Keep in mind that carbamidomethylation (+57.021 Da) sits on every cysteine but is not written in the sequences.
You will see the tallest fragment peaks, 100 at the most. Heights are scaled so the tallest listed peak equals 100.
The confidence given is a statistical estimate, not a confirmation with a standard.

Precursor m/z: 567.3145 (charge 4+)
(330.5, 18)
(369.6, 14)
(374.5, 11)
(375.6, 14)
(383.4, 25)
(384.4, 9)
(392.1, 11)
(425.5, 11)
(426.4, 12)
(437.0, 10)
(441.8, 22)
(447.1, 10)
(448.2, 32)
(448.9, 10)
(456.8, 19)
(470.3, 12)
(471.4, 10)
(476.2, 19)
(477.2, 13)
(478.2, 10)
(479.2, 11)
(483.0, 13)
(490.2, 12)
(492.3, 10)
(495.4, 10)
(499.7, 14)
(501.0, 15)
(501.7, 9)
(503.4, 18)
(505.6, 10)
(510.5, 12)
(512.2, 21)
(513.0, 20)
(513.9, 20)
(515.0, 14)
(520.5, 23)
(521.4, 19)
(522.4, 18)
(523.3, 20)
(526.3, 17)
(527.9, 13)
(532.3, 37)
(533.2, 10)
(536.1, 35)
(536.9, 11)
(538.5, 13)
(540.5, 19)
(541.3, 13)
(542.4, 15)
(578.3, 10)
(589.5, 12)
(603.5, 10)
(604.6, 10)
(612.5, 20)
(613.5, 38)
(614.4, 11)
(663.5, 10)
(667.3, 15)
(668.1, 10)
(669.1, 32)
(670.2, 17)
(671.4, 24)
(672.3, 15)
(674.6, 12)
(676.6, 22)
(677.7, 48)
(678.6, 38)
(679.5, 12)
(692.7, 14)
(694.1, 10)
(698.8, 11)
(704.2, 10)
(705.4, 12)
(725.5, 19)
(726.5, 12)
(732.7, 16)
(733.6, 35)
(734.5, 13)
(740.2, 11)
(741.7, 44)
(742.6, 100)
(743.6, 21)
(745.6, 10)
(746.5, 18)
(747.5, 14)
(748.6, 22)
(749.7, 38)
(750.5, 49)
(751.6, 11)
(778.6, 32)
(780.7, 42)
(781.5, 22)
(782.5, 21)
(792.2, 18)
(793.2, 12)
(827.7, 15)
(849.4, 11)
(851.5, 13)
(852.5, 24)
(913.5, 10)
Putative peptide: QK[+4.0251]HSQAVEELAEQLEQTK[+4.0251]R[+6.0201]
Posterior probability: 0.95
Competing matches: none close
Calculated mass: 2265.2260 Da; Explained intensity: 13%; From protein: Myosin-9 (MYH9, P35579); Position in protein: 1192-1210; Observed mass: 2265.229 Da; Residues the ladder does not order: Q1-Q5, A6-V7, E8-L14, Q16-R19
Peak identities: {"y4+": 542.4, "y10++ or b11++": 613.5, "y5+": 671.4, "b12++ or y11++": 677.7, "y12++": 742.6, "y14++": 827.7}

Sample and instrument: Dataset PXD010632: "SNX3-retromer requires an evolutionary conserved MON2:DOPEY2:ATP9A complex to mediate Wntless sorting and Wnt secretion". Source organism: Homo sapiens. Conditions of this sample: strain: RPE-1; material: cell lysate; extract: GFP nanotrap immunoprecipitation; silac channels: GFP (light), GFP-SNX3 (medium), GFP-SNX12 (heavy). Proteins were digested with trypsin. Mass spectrometer: LTQ Orbitrap Velos. Fragmentation method: CID. Expect fragment mass errors of up to 0.5 m/z.